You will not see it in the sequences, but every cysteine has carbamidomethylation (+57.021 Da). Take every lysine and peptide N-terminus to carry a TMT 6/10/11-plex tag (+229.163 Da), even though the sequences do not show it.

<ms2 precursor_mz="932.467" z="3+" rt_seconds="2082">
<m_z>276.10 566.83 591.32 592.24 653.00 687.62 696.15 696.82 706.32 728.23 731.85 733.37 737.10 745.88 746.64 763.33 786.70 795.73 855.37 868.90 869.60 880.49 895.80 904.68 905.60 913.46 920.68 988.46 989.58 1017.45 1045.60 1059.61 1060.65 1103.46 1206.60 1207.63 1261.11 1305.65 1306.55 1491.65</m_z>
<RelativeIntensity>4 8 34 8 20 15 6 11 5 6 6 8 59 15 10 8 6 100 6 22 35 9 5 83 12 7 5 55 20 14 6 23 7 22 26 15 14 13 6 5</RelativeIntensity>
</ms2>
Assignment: QYLVFHDGDSVVFAGPAGN[+0.9840]SVETR, 0.98
PTMs: deamidation on N19
Chemical formula: C122[13C]4H188N31[15N]O40
Monoisotopic mass: 2794.3765 Da
Explained intensity: 74%
Bonds covered: 13 of 23
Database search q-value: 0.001
Taxon: Homo sapiens
Order not shown by the fragments: Q1-V4, H6-D7, G8-D9, G15-A17, S20-E22, T23-R24
Fragment ions: b12²⁺ at 795.73 | b14²⁺ at 904.68 | y10 at 988.46 | y5 at 591.32 | y12 at 1206.60 | y11 at 1059.61 | b13²⁺ at 868.90 | b19²⁺ at 1103.46 | b9²⁺ at 653.00 | b11²⁺ at 745.88 | y12 13C at 1207.63 | b6 or b17²⁺ at 1017.45 | b22²⁺ at 1261.11 | y13 at 1305.65 | b10²⁺ at 696.82 | b5 at 880.49 | b7²⁺ at 566.83 | y5 13C at 592.24 | b4 at 733.37 | y7 at 763.33 | y9-H2O at 913.46 | y11 13C at 1060.65 | y13 13C at 1306.55 | b18²⁺ at 1045.60 | y6 at 706.32 | y15 at 1491.65 | y2 at 276.10

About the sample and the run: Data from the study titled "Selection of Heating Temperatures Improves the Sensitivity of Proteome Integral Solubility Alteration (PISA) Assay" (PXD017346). The sample material stems from Homo sapiens. The protein sample was treated with trypsin for digestion. Run on Orbitrap Fusion, fragmented with CID. Fragments were measured at unit resolution, so match them within 0.5 m/z.